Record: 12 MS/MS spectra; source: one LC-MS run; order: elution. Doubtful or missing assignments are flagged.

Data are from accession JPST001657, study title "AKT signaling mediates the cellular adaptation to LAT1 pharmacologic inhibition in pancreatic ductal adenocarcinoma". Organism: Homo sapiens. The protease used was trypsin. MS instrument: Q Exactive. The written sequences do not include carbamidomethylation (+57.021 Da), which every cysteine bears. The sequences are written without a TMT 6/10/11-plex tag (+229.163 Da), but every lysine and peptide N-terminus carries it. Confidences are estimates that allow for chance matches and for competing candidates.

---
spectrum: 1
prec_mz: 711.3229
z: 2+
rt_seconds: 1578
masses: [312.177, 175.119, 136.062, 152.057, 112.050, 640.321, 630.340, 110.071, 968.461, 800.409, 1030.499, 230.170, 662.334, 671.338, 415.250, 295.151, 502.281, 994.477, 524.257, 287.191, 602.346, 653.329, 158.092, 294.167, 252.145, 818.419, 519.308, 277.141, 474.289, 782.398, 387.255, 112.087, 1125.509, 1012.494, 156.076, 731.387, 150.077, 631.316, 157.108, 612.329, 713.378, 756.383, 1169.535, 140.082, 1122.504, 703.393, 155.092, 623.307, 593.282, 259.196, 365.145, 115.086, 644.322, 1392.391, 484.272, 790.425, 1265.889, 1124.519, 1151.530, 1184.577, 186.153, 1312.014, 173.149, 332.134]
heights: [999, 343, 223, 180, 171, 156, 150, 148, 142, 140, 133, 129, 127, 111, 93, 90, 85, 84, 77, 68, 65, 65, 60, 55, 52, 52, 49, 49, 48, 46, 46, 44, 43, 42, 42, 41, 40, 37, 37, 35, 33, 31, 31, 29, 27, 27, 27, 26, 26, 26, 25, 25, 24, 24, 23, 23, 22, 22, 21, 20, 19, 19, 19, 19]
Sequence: GQSQTS(ph)PDHR
Estimated probability: 99%
Interpreted peaks:
- 175.119: y_1
- 312.177: y_2
- 524.257: y_4
- 287.191: b_1
- 415.250: b_2
- 502.281: b_3
- 630.340: b_4
- 731.387: b_5
- 157.108: y_1-H2O
- 158.092: y_1-NH3
- 294.167: y_2-H2O
- 295.151: y_2-NH3
- 593.282: y_5-H3PO4
- 484.272: b_3-H2O
- 612.329: b_4-H2O
- 713.378: b_5-H2O
- 800.409: b_6-H3PO4
- 1012.494: b_8-H3PO4
- 259.196: a_1
- 387.255: a_2
- 474.289: a_3
- 602.346: a_4
- 703.393: a_5
- 662.334: prec-H3PO4²⁺
- 110.071: Imm-H
- 112.087: Imm-R-NH3
- 230.170: cleaved tag

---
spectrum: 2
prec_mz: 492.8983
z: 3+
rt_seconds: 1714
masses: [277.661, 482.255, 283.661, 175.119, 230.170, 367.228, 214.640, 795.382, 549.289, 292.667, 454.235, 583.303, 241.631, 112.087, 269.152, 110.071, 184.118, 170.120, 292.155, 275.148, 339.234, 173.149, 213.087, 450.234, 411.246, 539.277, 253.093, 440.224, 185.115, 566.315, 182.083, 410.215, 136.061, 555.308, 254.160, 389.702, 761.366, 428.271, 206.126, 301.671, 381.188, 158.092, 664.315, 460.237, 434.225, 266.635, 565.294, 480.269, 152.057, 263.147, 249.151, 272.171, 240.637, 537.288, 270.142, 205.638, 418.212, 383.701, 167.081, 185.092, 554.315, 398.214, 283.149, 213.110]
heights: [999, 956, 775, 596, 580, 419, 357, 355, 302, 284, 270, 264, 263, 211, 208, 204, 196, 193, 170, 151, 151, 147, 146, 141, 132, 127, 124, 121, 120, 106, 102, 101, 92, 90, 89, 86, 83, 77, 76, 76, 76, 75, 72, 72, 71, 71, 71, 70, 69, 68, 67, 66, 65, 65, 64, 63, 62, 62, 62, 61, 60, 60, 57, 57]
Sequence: HDTPDSS(ph)PRR
Estimated probability: 95%
Interpreted peaks:
- 175.119: y_1
- 428.271: y_3
- 214.640: y_3²⁺
- 367.228: b_1
- 184.118: b_1²⁺
- 482.255: b_2
- 241.631: b_2²⁺
- 583.303: b_3
- 292.155: b_3²⁺
- 795.382: b_5
- 158.092: y_1-NH3
- 411.246: y_3-NH3
- 206.126: y_3-NH3²⁺
- 249.151: y_4-H3PO4²⁺
- 292.667: y_5-H3PO4²⁺
- 565.294: b_3-H2O
- 283.149: b_3-H2O²⁺
- 339.234: a_1
- 555.308: a_3
- 460.237: prec-H3PO4³⁺
- 185.092: internal PD-CO
- 213.087: internal PD
- 254.160: internal PR
- 110.071: Imm-H
- 112.087: Imm-R-NH3
- 230.170: cleaved tag

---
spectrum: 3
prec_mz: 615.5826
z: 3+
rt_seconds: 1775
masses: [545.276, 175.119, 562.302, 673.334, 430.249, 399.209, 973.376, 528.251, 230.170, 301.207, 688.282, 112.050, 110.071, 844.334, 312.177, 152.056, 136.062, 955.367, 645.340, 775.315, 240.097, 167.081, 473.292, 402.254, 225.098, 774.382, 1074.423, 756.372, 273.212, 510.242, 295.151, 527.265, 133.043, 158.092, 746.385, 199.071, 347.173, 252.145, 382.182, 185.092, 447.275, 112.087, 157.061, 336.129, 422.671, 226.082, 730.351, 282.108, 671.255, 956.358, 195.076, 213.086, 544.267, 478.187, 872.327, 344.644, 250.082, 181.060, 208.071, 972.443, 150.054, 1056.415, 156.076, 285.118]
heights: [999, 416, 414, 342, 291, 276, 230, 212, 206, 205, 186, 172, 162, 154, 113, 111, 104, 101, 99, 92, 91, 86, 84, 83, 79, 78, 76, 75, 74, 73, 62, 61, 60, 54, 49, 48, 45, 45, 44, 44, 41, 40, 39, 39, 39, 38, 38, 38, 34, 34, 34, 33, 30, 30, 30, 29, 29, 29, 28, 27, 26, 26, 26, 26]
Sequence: AEDQTES(ph)SCESHR
Estimated probability: 98%
Interpreted peaks:
- 175.119: y_1
- 312.177: y_2
- 399.209: y_3
- 528.251: y_4
- 688.282: y_5
- 344.644: y_5²⁺
- 775.315: y_6
- 301.207: b_1
- 430.249: b_2
- 545.276: b_3
- 673.334: b_4
- 774.382: b_5
- 158.092: y_1-NH3
- 295.151: y_2-NH3
- 382.182: y_3-NH3
- 510.242: y_4-H2O
- 671.255: y_5-NH3
- 336.129: y_5-NH3²⁺
- 844.334: y_7-H3PO4
- 422.671: y_7-H3PO4²⁺
- 973.376: y_8-H3PO4
- 1074.423: y_9-H3PO4
- 527.265: b_3-H2O
- 756.372: b_5-H2O
- 972.443: b_7-H3PO4
- 273.212: a_1
- 402.254: a_2
- 645.340: a_4
- 746.385: a_5
- 225.098: internal SH
- 110.071: Imm-H
- 112.087: Imm-R-NH3
- 133.043: Imm-C(cam)
- 230.170: cleaved tag

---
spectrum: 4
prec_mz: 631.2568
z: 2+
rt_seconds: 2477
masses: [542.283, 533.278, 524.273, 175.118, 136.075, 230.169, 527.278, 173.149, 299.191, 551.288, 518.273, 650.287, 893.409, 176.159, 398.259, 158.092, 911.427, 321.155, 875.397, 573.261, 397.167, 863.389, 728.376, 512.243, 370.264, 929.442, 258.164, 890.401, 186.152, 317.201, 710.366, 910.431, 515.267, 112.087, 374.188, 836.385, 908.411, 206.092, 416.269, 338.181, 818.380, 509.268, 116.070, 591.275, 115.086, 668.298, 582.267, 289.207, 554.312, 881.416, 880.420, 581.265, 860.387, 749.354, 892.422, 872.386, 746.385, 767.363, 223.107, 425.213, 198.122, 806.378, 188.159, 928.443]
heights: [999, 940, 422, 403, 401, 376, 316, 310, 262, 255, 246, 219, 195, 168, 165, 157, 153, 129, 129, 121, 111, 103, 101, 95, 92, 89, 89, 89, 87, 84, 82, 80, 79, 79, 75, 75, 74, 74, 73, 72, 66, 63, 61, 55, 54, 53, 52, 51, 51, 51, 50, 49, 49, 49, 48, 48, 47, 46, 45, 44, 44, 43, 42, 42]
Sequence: S(ph)VSS(ph)SSYR
Estimated probability: 75%
Alternative assignments: S(ph)VS(ph)SSSYR (confidence 10%); S(ph)VSSS(ph)SYR (confidence 10%)
The peaks do not settle the modification site.
Interpreted peaks (best match):
- 175.118: y_1
- 338.181: y_2
- 425.213: y_3
- 512.243: y_4
- 397.167: b_1
- 158.092: y_1-NH3
- 321.155: y_2-NH3
- 581.265: y_5-H3PO4
- 668.298: y_6-H3PO4
- 767.363: y_7-H3PO4
- 398.259: b_2-H3PO4
- 582.267: prec-H3PO4²⁺
- 112.087: Imm-R-NH3
- 136.075: Imm-Y
- 230.169: cleaved tag

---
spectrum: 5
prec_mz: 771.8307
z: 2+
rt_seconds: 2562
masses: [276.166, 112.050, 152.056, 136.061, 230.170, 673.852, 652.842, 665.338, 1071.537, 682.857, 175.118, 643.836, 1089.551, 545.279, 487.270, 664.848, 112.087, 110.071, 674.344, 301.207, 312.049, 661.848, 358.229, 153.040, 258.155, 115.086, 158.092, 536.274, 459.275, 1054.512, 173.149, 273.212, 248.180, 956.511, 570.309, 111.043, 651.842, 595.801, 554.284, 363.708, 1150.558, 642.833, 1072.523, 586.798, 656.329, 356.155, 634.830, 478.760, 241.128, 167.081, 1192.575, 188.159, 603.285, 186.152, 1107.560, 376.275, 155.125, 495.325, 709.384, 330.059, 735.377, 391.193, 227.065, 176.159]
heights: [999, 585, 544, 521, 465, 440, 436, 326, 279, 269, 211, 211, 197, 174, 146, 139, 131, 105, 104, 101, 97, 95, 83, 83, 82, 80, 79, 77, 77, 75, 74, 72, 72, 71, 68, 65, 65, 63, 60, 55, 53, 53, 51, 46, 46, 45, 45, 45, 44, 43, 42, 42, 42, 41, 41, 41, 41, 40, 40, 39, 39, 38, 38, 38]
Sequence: AGET(ph)RFTDT(ph)R
Estimated probability: 70%
Alternative assignments: AGET(ph)RFT(ph)DTR (confidence 20%); AGETRFT(ph)DT(ph)R (confidence 10%)
The peaks do not settle the modification site.
Interpreted peaks (best match):
- 175.118: y_1
- 301.207: b_1
- 358.229: b_2
- 487.270: b_3
- 158.092: y_1-NH3
- 258.155: y_2-H3PO4
- 570.309: b_4-H3PO4
- 363.708: b_5-H3PO4²⁺
- 1089.551: b_8-H3PO4
- 545.279: b_8-H3PO4²⁺
- 273.212: a_1
- 459.275: a_3
- 112.087: Imm-R-NH3
- 230.170: cleaved tag

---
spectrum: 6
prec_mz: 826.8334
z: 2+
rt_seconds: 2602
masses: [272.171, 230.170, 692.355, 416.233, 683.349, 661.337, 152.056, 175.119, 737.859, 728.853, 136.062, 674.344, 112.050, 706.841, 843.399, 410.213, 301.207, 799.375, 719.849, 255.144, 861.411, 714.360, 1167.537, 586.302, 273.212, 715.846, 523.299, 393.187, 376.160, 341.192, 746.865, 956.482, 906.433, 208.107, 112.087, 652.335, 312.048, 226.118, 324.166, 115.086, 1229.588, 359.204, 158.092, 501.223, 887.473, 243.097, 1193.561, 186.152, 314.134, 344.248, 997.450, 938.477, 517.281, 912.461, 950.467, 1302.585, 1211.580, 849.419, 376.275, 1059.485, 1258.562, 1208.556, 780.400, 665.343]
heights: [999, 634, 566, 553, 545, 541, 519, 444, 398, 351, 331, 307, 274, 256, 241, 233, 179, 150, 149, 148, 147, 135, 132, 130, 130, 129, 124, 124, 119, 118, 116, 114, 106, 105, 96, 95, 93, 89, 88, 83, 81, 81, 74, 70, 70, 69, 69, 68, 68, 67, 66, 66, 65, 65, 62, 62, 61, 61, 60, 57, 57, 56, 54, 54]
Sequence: ADTS(ph)QEICS(ph)PR
Estimated probability: 98%
Interpreted peaks:
- 175.119: y_1
- 272.171: y_2
- 301.207: b_1
- 416.233: b_2
- 517.281: b_3
- 158.092: y_1-NH3
- 255.144: y_2-NH3
- 341.192: y_3-H3PO4
- 501.223: y_4-H3PO4
- 586.302: b_4-H3PO4
- 714.360: b_5-H3PO4
- 843.399: b_6-H3PO4
- 956.482: b_7-H3PO4
- 273.212: a_1
- 112.087: Imm-R-NH3
- 230.170: cleaved tag

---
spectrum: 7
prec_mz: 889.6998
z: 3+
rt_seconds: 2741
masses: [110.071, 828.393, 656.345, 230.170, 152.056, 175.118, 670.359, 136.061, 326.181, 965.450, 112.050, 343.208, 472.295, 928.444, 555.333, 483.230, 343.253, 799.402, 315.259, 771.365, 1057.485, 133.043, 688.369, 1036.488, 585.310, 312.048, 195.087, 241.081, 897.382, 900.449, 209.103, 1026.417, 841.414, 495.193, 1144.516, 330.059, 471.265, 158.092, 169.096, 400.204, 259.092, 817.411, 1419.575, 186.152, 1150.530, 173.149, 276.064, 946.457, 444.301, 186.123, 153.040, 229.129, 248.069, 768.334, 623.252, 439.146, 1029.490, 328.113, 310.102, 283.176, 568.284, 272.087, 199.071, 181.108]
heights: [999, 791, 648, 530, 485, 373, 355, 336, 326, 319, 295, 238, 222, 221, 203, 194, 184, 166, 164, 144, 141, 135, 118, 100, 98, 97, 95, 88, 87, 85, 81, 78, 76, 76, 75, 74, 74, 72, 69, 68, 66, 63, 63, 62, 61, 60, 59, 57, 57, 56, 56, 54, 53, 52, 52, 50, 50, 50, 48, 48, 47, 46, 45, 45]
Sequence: IET(ph)DEEESCDNAHGDANQPAR
Estimated probability: 99%
Interpreted peaks:
- 175.118: y_1
- 343.208: y_3
- 471.265: y_4
- 585.310: y_5
- 656.345: y_6
- 771.365: y_7
- 828.393: y_8
- 965.450: y_9
- 483.230: y_9²⁺
- 1036.488: y_10
- 1150.530: y_11
- 343.253: b_1
- 472.295: b_2
- 768.334: b_4
- 897.382: b_5
- 1026.417: b_6
- 158.092: y_1-NH3
- 229.129: y_2-NH3
- 326.181: y_3-NH3
- 568.284: y_5-NH3
- 555.333: b_3-H3PO4
- 670.359: b_4-H3PO4
- 799.402: b_5-H3PO4
- 928.444: b_6-H3PO4
- 1057.485: b_7-H3PO4
- 1144.516: b_8-H3PO4
- 1419.575: b_10-H3PO4
- 315.259: a_1
- 444.301: a_2
- 169.096: internal PA
- 181.108: internal AH-CO
- 195.087: internal HG
- 209.103: internal AH
- 241.081: internal EE-H2O
- 248.069: internal SC
- 259.092: internal EE
- 276.064: internal CD
- 110.071: Imm-H
- 133.043: Imm-C(cam)
- 230.170: cleaved tag

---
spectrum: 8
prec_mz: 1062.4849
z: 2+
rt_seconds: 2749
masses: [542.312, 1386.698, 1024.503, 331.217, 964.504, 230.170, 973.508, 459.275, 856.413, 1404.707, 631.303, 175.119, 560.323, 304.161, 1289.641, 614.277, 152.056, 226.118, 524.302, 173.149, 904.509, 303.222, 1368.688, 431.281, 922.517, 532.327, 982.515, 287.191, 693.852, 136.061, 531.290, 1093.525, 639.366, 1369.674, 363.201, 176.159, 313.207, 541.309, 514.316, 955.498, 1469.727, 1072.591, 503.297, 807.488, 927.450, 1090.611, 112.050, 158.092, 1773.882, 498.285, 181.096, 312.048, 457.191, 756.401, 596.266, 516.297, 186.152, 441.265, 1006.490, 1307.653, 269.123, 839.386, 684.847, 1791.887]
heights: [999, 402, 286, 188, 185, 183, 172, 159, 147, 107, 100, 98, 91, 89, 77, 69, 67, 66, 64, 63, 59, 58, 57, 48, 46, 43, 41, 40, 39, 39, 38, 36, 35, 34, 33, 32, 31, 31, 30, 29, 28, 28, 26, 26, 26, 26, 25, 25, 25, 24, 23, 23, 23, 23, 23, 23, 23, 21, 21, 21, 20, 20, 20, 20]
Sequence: TQT(ph)PPVS(ph)PAPQPTEER
Estimated probability: 99%
Interpreted peaks:
- 175.119: y_1
- 304.161: y_2
- 631.303: y_5
- 856.413: y_7
- 927.450: y_8
- 1024.503: y_9
- 331.217: b_1
- 459.275: b_2
- 158.092: y_1-NH3
- 614.277: y_5-NH3
- 839.386: y_7-NH3
- 1006.490: y_9-H2O
- 1093.525: y_10-H3PO4
- 1289.641: y_12-H3PO4
- 1386.698: y_13-H3PO4
- 693.852: y_13-H3PO4²⁺
- 441.265: b_2-H2O
- 542.312: b_3-H3PO4
- 639.366: b_4-H3PO4
- 303.222: a_1
- 431.281: a_2
- 226.118: internal PQ
- 457.191: internal PTEE
- 230.170: cleaved tag

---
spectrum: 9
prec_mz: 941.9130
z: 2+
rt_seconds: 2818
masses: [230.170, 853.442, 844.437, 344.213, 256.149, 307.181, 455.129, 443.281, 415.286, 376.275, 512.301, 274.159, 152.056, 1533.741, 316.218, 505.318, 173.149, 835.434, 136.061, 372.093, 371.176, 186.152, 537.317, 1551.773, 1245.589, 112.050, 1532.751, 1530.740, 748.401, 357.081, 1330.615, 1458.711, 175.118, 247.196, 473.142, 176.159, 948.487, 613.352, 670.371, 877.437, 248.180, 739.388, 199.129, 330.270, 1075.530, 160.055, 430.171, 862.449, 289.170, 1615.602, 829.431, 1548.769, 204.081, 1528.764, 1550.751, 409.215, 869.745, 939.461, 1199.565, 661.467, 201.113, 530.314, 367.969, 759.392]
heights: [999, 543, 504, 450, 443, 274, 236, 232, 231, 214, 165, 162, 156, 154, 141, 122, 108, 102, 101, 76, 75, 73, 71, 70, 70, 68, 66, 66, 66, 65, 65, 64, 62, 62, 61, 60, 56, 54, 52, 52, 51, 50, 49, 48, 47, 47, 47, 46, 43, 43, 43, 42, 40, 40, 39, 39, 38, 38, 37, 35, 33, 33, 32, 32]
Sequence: NVST(ph)GS(ph)AENEEK
Estimated probability: 70%
Alternative assignments: NVS(ph)TGS(ph)AENEEK (confidence 25%)
The peaks do not settle the modification site.
Interpreted peaks (best match):
- 376.275: y_1
- 505.318: y_2
- 748.401: y_4
- 877.437: y_5
- 948.487: y_6
- 344.213: b_1
- 443.281: b_2
- 530.314: b_3
- 512.301: b_3-H2O
- 613.352: b_4-H3PO4
- 670.371: b_5-H3PO4
- 316.218: a_1
- 415.286: a_2
- 230.170: cleaved tag

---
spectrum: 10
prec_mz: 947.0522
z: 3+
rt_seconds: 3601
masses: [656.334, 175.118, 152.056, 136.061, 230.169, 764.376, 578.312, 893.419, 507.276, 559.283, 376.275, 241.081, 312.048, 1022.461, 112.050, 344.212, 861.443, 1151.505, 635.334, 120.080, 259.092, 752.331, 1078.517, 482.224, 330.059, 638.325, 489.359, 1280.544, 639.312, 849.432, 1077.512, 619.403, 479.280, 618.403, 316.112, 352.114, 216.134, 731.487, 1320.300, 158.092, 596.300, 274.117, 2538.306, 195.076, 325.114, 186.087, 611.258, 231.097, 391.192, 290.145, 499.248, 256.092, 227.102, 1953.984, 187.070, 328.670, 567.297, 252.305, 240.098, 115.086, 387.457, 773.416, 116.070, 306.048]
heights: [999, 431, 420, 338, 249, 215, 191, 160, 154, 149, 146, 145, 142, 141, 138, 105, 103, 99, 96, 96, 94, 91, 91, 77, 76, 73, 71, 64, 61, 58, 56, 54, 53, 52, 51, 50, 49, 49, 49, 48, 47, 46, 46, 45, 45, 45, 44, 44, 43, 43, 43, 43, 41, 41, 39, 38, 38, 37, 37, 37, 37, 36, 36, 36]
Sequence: NYAGEEEEEGSGSS(ph)EGFDPPATDR
Estimated probability: 45%
Alternative assignments: NYAGEEEEEGSGS(ph)SEGFDPPATDR (confidence 30%); NYAGEEEEEGS(ph)GSSEGFDPPATDR (confidence 25%)
The peaks do not settle the modification site.
Interpreted peaks (best match):
- 175.118: y_1
- 290.145: y_2
- 391.192: y_3
- 559.283: y_5
- 656.334: y_6
- 328.670: y_6²⁺
- 344.212: b_1
- 507.276: b_2
- 578.312: b_3
- 635.334: b_4
- 764.376: b_5
- 893.419: b_6
- 1022.461: b_7
- 1151.505: b_8
- 1280.544: b_9
- 158.092: y_1-NH3
- 638.325: y_6-H2O
- 639.312: y_6-NH3
- 479.280: a_2
- 187.070: internal GE
- 231.097: internal EE-CO
- 241.081: internal EE-H2O
- 259.092: internal EE
- 316.112: internal GEE
- 482.224: internal PPATD
- 120.080: Imm-F
- 230.169: cleaved tag

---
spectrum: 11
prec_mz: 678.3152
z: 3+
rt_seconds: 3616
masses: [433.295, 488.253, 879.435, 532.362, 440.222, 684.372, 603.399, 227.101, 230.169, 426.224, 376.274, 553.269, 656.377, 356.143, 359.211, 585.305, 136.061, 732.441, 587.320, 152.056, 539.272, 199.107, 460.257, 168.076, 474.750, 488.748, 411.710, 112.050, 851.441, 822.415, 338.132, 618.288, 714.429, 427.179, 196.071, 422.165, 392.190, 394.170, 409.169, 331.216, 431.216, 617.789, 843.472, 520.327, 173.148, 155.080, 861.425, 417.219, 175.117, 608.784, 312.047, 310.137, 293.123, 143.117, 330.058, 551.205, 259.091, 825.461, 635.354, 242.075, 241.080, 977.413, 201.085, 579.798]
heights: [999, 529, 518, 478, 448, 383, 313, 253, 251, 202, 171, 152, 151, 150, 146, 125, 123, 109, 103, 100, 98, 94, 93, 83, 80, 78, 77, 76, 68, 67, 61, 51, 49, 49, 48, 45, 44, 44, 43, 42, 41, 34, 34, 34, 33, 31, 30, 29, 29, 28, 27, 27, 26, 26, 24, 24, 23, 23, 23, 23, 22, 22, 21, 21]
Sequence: EEPVS(ph)S(ph)GPEEAVGK
Estimated probability: 99%
Interpreted peaks:
- 376.274: y_1
- 433.295: y_2
- 532.362: y_3
- 603.399: y_4
- 732.441: y_5
- 359.211: b_1
- 488.253: b_2
- 585.305: b_3
- 684.372: b_4
- 714.429: y_5-H2O
- 843.472: y_6-H2O
- 977.413: b_7-H3PO4
- 331.216: a_1
- 460.257: a_2
- 656.377: a_4
- 155.080: internal GP
- 199.107: internal EP-CO
- 201.085: internal EA
- 227.101: internal EP
- 241.080: internal EE-H2O
- 259.091: internal EE
- 338.132: internal PEE-H2O
- 356.143: internal PEE
- 427.179: internal PEEA
- 230.169: cleaved tag

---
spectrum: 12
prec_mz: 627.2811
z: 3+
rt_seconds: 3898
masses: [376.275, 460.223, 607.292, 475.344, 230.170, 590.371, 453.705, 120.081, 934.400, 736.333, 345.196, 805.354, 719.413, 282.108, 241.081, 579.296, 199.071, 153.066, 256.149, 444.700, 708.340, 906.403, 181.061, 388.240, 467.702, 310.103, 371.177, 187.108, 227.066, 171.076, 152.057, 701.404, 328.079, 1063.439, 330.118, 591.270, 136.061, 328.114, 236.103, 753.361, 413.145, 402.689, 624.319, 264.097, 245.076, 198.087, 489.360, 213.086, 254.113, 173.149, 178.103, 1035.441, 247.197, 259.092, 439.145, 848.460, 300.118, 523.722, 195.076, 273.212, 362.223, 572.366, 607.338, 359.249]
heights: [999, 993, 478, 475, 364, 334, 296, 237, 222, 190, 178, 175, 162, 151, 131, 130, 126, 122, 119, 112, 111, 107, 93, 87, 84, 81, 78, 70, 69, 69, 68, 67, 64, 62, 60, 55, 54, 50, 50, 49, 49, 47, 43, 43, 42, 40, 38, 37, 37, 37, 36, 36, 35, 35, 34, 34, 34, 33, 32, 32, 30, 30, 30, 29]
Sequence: DDFES(ph)EEEDVK
Estimated probability: 99%
Interpreted peaks:
- 376.275: y_1
- 475.344: y_2
- 590.371: y_3
- 719.413: y_4
- 848.460: y_5
- 345.196: b_1
- 460.223: b_2
- 607.292: b_3
- 736.333: b_4
- 359.249: y_1-NH3
- 572.366: y_3-H2O
- 701.404: y_4-H2O
- 805.354: b_5-H3PO4
- 934.400: b_6-H3PO4
- 1063.439: b_7-H3PO4
- 579.296: a_3
- 708.340: a_4
- 227.066: internal ED-H2O
- 241.081: internal EE-H2O
- 245.076: internal ED
- 259.092: internal EE
- 120.081: Imm-F
- 230.170: cleaved tag